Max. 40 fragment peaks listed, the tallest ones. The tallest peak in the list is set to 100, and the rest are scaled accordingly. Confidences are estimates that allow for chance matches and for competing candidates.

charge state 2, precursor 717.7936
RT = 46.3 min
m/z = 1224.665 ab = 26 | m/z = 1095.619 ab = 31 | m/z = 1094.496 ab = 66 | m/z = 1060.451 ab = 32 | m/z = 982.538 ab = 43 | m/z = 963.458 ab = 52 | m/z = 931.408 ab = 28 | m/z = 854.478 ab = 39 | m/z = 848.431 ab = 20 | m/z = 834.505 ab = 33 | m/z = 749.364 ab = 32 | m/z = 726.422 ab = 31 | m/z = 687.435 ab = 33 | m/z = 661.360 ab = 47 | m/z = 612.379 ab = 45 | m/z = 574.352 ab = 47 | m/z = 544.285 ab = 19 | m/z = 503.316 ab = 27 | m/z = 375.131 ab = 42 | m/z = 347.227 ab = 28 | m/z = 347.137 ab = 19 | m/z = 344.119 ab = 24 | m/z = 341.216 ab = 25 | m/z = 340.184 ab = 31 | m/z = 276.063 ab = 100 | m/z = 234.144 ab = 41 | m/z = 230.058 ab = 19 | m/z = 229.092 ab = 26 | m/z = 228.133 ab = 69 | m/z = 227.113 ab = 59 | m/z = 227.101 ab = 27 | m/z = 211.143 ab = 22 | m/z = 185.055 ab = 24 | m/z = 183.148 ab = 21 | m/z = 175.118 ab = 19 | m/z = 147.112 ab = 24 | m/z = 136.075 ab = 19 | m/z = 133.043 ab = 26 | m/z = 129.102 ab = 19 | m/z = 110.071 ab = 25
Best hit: C[+57.0215]DVEEEEFGLHA
Estimated confidence: good, 90%
Other possibilities: nothing close
Mods: carbamidomethylation on C1 | Matched intensity: 26% | Cleavages seen: 5 of 11 | Source protein: Filamin-A-like (LOC116305872, A0A6P8IWE9) | Measured neutral mass: 1433.573 Da | Peptide ends: one end was not made by the enzyme | Stretches of unproven order: C1-D2, F8-L10, H11-A12
Marked peaks:
imm. H 110.07
a1+ 133.04
y2+ 227.11
b2+ 276.06
a3+ 347.14
b3+ 375.13
y5+ 544.29
y8+ 931.41
y9+ 1060.45

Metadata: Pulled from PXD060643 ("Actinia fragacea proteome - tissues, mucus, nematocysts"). Biological source: Actinia fragacea. The sample: extract: SDT buffer protein extract, trypsin digest. The digesting enzyme was trypsin. Instrument: Q Exactive HF (fragmentation by HCD).